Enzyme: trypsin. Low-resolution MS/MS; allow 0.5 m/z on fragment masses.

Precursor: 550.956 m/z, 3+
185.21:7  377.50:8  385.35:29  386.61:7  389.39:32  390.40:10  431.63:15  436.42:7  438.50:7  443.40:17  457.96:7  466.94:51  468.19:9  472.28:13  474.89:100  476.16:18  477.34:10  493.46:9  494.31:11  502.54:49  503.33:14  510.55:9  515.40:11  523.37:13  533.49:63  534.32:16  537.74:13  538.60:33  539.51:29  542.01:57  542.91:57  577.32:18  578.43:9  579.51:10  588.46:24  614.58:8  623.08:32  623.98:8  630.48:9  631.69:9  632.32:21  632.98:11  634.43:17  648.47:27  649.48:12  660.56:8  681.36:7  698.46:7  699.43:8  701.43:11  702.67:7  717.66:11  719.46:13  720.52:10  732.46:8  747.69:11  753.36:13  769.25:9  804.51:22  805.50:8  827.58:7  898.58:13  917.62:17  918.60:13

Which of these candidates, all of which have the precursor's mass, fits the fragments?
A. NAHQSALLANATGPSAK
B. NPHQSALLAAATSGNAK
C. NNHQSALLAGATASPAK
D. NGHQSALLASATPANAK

B, namely NPHQSALLAAATSGNAK. Matched b and y ions stand at 6 for A, 17 for B, 10 for C and 5 for D.

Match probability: 99%
Identified fragments: 389.39: y4 | 390.40: y4 M+1 | 431.63: b8++ | 457.96: b9-H2O++ | 466.94: b9++ | 476.16: y5 | 493.46: b10-H2O++ | 502.54: b10++ | 537.74: b11++ | 577.32: y6 | 578.43: y6 M+1 | 623.08: b13-H2O++ | 630.48: y7-H2O | 648.47: y7 | 649.48: y7 M+1 | 660.56: b14++ | 717.66: b15++ | 719.46: y8 | 769.25: y16++